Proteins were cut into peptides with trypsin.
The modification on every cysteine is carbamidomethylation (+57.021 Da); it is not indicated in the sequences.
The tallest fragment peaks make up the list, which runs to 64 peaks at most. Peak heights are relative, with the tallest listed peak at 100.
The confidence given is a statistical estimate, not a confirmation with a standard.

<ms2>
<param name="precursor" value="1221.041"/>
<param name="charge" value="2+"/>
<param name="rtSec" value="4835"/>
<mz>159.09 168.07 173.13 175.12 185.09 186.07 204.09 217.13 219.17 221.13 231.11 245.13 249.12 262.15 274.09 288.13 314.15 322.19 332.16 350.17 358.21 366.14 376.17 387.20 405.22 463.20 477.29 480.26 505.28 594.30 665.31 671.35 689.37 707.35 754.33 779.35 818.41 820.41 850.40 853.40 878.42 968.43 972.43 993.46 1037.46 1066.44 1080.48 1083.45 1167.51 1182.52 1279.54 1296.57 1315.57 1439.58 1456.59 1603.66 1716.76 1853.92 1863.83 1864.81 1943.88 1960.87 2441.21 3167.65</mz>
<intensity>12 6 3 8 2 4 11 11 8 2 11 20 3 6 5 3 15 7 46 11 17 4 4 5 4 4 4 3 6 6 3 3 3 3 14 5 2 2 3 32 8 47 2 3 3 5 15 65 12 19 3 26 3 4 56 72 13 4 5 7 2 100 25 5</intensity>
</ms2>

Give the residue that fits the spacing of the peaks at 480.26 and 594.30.
A difference of 114.04 is observed; it matches asparagine (N), residue mass 114.04.

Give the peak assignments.
* 1960.87 = y16
* 1603.66 = y13
* 1083.45 = y9
* 1456.59 = y12
* 968.43 = y8
* 332.16 = b3-H2O
* 853.40 = y7
* 1296.57 = y11
* 245.13 = int(PF)
* 1182.52 = y10
* 358.21 = int(PFL)
* 754.33 = y6
* 1716.76 = y14
* 231.11 = b2-H2O
* 350.17 = b3
* 217.13 = int(PF-CO)
* 175.12 = y1
* 262.15 = y2
* 594.30 = y5
* 505.28 = int(PFLF)
* 1863.83 = y15
* 779.35 = int(PFLFCN)
* 1066.44 = y9-NH3
* 376.17 = int(MPF)
* 463.20 = b4-H2O
* 480.26 = y4
* 1279.54 = y11-NH3
* 1037.46 = y17-H2O++
* 249.12 = b2
* 820.41 = b7-H2O
* 221.13 = a2

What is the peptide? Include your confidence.
FTTMPFLFCNVN[+0.9840]DVCNFASR
P(correct): 0.99
Close rivals: n/a

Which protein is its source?
Collagen alpha-3(IV) chain (COL4A3, Q01955), residues 1497 to 1516.

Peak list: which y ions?
y1, y2, y4, y5, y6, y7, y8, y9, y10, y11, y12, y13, y14, y15 and y16.

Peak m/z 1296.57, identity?
The peak at m/z 1296.57 is the ion y11, which here means the last 11 residues (NVNDVCNFASR), charge 1+.